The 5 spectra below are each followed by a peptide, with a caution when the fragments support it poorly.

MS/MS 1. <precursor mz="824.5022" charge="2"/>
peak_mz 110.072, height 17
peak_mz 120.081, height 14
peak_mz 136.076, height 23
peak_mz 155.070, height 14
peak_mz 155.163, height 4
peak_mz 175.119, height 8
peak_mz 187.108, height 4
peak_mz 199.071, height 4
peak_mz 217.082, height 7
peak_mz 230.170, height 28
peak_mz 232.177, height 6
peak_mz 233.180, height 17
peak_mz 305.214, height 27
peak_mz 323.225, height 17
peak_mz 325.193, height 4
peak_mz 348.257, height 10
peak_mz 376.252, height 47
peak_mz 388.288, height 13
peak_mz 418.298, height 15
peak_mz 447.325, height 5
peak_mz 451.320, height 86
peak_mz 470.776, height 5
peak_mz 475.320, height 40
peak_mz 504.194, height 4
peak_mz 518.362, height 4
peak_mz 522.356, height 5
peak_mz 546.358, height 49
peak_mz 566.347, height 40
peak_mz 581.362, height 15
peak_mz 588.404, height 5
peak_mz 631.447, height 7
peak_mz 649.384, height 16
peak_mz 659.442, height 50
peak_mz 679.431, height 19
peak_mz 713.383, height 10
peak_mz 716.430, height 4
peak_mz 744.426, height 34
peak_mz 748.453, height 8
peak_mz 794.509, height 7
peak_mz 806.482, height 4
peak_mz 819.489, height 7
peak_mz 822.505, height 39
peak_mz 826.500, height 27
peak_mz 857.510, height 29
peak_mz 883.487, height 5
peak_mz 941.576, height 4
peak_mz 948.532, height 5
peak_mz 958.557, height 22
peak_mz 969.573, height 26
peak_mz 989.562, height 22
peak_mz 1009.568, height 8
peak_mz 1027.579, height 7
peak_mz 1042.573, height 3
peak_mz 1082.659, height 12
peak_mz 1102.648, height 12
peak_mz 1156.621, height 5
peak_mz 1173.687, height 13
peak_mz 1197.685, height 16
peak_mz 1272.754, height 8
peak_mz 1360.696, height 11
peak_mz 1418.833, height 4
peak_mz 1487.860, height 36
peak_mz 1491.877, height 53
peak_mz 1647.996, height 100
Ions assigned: 451.320 is y1 +K[+304.2071], 566.347 is y2 +D, 679.431 is y3 +I, 826.500 is y4 +F, 989.562 is y5 +Y, 1102.648 is y6 +L, 1173.687 is y7 +A, 1272.754 is y8 +V, 376.252 is b1 +[+304.2071]-A, 475.320 is b2 +V, 546.358 is b3 +A, 659.442 is b4 +L, 822.505 is b5 +Y, 969.573 is b6 +F, 1082.659 is b7 +I, 1197.685 is b8 +D, 348.257 is a1, 447.325 is a2, 518.362 is a3, 631.447 is a4, 794.509 is a5, 941.576 is a6, 1647.996 is prec, 120.081 is imm(F), 136.076 is imm(Y), 305.214 is tag ion
Potential peptides: {"[+304.2071]-AVALYFIDK[+304.2071]": 0.99}
PTMs: a TMTpro tag on the N-terminus and a TMTpro tag on K9; Calculated mass: 1646.9893 Da

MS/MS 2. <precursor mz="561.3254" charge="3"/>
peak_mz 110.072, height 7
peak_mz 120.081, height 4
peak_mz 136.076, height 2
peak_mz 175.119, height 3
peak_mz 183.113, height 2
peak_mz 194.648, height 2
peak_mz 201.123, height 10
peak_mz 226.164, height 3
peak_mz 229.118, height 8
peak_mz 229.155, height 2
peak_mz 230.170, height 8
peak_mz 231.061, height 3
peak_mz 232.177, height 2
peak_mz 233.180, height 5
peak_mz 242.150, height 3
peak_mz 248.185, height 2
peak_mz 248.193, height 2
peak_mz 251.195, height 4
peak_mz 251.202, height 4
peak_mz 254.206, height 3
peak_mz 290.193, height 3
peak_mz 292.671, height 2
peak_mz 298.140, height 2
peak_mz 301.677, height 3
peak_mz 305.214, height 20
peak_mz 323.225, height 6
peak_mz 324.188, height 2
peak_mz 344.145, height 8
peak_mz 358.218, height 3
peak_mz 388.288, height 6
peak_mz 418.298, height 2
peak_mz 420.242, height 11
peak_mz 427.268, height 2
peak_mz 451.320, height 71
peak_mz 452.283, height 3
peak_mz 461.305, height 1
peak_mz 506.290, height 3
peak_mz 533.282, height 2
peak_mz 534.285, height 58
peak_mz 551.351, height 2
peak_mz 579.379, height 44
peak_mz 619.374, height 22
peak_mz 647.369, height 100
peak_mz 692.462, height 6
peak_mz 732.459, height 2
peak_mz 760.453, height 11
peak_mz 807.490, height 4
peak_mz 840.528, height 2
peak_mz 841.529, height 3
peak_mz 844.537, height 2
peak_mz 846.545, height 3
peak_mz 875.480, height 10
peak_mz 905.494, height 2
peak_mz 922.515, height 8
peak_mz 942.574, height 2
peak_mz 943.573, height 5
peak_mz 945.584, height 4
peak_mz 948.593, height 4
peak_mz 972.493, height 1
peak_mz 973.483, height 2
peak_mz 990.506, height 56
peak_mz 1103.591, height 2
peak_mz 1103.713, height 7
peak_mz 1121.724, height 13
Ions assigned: 451.320 is y1 +K[+304.2071], 226.164 is y1 2+, 579.379 is y2 +Q, 290.193 is y2 2+, 692.462 is y3 +L, 807.490 is y4 +D, 922.515 is y5 +D, 420.242 is b1 +[+304.2071]-D, 534.285 is b2 +N, 647.369 is b3 +L, 760.453 is b4 +L, 875.480 is b5 +D, 990.506 is b6 +D, 1103.591 is b7 +L, 905.494 is y5-NH3, 972.493 is b6-H2O, 973.483 is b6-NH3, 506.290 is a2, 619.374 is a3, 732.459 is a4, 201.123 is internal-LD-CO, 229.118 is internal-LD, 231.061 is internal-DD, 242.150 is internal-LQ, 344.145 is internal-LDD, 305.214 is tag ion
Potential peptides: {"[+304.2071]-DNLLDDLQK[+304.2071]": 0.99}
PTMs: a TMTpro tag on the N-terminus and a TMTpro tag on K9; Calculated mass: 1680.9543 Da

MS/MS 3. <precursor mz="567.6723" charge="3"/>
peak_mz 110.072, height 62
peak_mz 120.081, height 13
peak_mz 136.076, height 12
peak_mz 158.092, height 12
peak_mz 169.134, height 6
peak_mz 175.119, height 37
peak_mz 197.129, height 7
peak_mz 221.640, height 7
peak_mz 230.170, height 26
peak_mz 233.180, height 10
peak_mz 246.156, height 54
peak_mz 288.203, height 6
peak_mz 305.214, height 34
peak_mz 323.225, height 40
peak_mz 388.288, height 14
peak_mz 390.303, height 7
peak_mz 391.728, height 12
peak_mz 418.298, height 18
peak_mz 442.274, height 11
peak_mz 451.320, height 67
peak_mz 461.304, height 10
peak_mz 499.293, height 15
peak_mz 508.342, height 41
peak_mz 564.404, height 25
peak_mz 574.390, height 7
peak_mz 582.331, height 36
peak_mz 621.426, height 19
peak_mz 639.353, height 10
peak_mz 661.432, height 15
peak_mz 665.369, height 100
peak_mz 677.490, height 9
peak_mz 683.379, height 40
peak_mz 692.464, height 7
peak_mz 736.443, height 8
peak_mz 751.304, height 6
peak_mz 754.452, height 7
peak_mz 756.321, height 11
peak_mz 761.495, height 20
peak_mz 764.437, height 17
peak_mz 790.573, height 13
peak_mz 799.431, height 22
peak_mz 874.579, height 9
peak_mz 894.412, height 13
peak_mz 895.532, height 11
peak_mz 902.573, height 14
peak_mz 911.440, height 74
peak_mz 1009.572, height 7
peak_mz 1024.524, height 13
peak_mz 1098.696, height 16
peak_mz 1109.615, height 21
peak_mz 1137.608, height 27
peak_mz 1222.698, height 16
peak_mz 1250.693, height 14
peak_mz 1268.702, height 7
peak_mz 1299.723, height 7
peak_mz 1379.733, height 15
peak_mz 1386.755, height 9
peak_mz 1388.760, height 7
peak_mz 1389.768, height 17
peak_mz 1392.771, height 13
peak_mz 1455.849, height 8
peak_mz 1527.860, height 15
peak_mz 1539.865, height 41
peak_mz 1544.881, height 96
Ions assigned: 175.119 is y1 +R, 246.156 is y2 +A, 799.431 is y7, 902.573 is b5, 1098.696 is b7 +PV, 1455.849 is b10 +IED, 158.092 is y1-NH3, 874.579 is a5, 305.214 is tag ion
Potential peptides: {"[+304.2071]-RTNIIPVIEDAR": 0.20, "[+304.2071]-LRSTEDMLK[+304.2071]": 0.05}
Another sequence also explains some of the peaks.

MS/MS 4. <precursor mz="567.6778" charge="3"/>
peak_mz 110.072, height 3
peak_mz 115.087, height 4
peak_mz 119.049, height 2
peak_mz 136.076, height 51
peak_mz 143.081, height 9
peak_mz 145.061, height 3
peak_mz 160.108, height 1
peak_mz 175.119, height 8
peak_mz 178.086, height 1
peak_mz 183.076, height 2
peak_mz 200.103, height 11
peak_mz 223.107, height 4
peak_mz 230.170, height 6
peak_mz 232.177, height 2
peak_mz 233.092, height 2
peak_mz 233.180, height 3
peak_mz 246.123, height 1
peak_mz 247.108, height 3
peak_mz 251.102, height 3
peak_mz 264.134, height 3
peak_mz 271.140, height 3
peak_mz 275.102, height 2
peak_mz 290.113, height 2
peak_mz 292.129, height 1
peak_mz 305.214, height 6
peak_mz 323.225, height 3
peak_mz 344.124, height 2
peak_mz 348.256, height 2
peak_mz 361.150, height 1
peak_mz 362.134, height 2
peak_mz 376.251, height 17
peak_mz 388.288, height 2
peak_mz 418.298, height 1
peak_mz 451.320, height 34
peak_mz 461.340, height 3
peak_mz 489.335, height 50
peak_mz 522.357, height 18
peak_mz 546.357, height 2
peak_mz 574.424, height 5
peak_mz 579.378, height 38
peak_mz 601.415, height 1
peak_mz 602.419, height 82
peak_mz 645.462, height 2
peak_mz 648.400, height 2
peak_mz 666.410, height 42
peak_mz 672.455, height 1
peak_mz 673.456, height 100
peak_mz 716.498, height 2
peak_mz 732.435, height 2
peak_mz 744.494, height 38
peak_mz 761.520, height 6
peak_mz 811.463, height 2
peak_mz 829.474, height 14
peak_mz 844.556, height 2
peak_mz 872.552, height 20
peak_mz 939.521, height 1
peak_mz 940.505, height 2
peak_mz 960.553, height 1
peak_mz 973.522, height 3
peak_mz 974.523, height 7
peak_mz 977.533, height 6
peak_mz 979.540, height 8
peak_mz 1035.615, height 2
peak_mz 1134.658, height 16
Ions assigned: 451.320 is y1 +K[+304.2071], 522.357 is y2 +A, 579.378 is y3 +G, 666.410 is y4 +S, 829.474 is y5 +Y, 376.251 is b1 +[+304.2071]-A, 489.335 is b2 +L, 602.419 is b3 +I, 673.456 is b4 +A, 744.494 is b5 +A, 872.552 is b6 +Q, 1035.615 is b7 +Y, 648.400 is y4-H2O, 811.463 is y5-H2O, 939.521 is y6-H2O, 940.505 is y6-NH3, 348.256 is a1, 461.340 is a2, 574.424 is a3, 645.462 is a4, 716.498 is a5, 844.556 is a6, 115.087 is internal-AA-CO, 143.081 is internal-AA, 145.061 is internal-SG, 200.103 is internal-AQ, 223.107 is internal-YS-CO, 233.092 is internal-YS-H2O, 251.102 is internal-YS, 264.134 is internal-QY-CO, 271.140 is internal-AAQ, 292.129 is internal-QY, 136.076 is imm(Y), 305.214 is tag ion
Potential peptides: {"[+304.2071]-ALIAAQYSGAK[+304.2071]": 0.99}
PTMs: a TMTpro tag on the N-terminus and a TMTpro tag on K11; Calculated mass: 1700.0118 Da

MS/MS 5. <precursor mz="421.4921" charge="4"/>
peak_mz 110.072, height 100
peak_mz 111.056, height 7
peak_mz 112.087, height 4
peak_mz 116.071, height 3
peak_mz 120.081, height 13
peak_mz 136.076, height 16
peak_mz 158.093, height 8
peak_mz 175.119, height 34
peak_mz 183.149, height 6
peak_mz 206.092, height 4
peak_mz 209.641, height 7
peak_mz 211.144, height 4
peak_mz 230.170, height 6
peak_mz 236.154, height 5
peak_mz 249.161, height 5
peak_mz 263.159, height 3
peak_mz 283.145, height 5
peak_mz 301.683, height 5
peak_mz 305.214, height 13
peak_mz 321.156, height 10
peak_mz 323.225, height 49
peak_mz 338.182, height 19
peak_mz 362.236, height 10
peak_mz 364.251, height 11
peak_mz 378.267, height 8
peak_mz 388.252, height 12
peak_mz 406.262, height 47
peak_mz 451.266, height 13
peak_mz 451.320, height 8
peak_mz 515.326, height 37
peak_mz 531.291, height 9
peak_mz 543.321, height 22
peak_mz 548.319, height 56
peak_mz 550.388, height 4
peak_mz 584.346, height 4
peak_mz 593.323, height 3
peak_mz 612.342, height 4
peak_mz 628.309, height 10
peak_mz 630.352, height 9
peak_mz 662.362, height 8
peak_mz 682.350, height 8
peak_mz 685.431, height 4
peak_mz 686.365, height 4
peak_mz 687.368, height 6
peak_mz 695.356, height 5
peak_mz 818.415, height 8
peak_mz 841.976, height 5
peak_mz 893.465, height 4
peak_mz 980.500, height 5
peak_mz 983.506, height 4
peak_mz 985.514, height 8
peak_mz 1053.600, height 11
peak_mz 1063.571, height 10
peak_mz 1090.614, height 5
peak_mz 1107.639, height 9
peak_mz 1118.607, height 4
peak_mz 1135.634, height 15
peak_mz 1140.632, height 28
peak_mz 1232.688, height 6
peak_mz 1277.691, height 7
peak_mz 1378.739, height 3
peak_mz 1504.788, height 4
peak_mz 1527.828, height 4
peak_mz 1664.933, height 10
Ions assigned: 175.119 is y1 +R, 338.182 is y2 +Y, 1053.600 is y6, 1140.632 is y7 +S, 1277.691 is y8 +H, 406.262 is b1 +[+304.2071]-T, 543.321 is b2 +H, 630.352 is b3 +S, 687.368 is b4 +G, 158.093 is y1-NH3, 321.156 is y2-NH3, 263.159 is b2-H2O 2+, 612.342 is b3-H2O, 378.267 is a1, 515.326 is a2, 841.976 is prec 2+, 110.072 is imm(H), 112.087 is imm(R-NH3), 136.076 is imm(Y), 305.214 is tag ion
Potential peptides: {"[+304.2071]-THSGEK[+304.2071]PYR": 0.90}
PTMs: a TMTpro tag on the N-terminus and a TMTpro tag on K6; Calculated mass: 1681.9397 Da

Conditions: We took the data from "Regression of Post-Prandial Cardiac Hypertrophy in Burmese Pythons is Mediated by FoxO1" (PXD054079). Organism of origin: Python bivittatus. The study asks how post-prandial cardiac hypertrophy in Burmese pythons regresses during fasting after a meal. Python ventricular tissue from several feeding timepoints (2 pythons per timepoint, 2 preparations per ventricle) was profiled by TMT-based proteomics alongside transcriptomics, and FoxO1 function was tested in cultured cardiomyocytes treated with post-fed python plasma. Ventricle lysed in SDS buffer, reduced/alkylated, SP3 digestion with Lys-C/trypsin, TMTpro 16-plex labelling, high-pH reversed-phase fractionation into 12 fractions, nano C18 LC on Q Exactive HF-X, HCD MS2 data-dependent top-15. Proteins were subjected to digestion with trypsin. Acquisition instrument: Q Exactive HF-X. Where isotope peaks gave a fragment's charge, it was converted to its singly charged m/z.